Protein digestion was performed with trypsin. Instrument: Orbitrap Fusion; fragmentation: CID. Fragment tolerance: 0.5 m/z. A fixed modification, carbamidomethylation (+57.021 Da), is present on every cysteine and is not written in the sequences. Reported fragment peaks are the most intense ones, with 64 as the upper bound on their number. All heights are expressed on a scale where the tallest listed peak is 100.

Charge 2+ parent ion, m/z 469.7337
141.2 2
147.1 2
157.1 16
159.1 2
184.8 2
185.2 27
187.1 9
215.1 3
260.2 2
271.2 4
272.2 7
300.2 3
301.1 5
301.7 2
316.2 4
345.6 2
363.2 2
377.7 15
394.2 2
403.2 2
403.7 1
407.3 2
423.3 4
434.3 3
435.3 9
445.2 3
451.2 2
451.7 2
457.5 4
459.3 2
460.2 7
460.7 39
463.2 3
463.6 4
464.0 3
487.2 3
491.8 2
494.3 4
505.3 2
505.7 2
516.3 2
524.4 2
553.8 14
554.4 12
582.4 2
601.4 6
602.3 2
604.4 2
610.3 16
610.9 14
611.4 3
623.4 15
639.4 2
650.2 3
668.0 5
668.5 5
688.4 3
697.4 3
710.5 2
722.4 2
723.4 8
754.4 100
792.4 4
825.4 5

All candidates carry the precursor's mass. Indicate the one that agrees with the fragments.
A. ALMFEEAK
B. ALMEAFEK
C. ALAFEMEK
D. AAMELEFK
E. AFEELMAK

Answer: B (ALMEAFEK). Matched b and y ion counts: 9 for A, 12 for B, 8 for C, 6 for D and 3 for E.

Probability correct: 0.99
Assignments: 754.4 [y(6)], 460.7 [parent-H2O++], 185.2 [b(2)], 157.1 [a(2)], 377.7 [y(6)++], 623.4 [y(5)], 494.3 [y(4)], 423.3 [y(3)], 792.4 [b(7)], 316.2 [b(3)], 434.3 [y(7)++], 445.2 [b(4)], 147.1 [y(1)], 516.3 [b(5)]